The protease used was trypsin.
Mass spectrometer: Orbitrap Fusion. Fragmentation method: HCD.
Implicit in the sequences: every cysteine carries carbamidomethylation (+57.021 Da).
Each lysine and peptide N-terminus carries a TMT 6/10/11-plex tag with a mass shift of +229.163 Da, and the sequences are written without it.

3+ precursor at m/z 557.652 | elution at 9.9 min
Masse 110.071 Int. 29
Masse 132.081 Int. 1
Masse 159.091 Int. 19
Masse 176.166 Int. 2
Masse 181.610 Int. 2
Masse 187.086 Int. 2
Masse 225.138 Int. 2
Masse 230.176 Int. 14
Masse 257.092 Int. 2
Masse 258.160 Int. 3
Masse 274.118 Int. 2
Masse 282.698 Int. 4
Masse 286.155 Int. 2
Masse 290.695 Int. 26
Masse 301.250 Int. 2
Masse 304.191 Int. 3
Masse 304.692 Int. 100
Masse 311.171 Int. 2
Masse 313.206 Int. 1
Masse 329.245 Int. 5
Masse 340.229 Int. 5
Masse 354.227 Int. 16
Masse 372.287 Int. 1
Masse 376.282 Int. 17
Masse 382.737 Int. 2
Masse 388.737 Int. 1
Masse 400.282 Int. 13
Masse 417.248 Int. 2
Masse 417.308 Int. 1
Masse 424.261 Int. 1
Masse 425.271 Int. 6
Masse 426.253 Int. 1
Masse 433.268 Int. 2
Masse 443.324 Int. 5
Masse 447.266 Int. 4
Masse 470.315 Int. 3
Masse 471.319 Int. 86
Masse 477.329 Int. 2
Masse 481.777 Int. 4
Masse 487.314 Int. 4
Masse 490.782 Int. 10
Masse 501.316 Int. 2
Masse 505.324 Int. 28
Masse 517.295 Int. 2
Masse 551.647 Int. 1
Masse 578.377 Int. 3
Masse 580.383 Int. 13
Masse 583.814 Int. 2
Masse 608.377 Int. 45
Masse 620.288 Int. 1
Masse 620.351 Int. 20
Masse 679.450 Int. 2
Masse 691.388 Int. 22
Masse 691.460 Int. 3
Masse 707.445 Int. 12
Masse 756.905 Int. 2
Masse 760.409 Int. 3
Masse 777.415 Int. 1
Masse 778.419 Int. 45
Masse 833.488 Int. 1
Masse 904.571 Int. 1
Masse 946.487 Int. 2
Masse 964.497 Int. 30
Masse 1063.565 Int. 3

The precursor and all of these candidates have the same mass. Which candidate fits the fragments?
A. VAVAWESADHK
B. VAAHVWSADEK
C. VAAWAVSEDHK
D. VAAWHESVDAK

Candidate B: VAAHVWSADEK. In terms of matched b and y ions, the counts are 3 for A, 17 for B, 4 for C and 4 for D.

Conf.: 0.99
Identified fragments:
110.07,immonium H
159.09,immonium W
258.16,int. VW-CO
274.12,int. WS
286.16,int. VW
301.25,a1
304.69,b4^2
329.25,b1
354.23,b5^2
372.29,a2
376.28,y1
400.28,b2
443.32,a3
447.27,b6^2
471.32,b3
481.78,b7-H2O^2
487.31,y2-H2O
490.78,b7^2
505.32,y2
517.30,b8-H2O^2
551.65,precursor-H2O^3
580.38,a4
583.81,b9^2
608.38,b4
620.35,y3
679.45,a5
691.39,y4
707.45,b5
760.41,y5-H2O
778.42,y5
946.49,y6-H2O
964.50,y6
1063.57,y7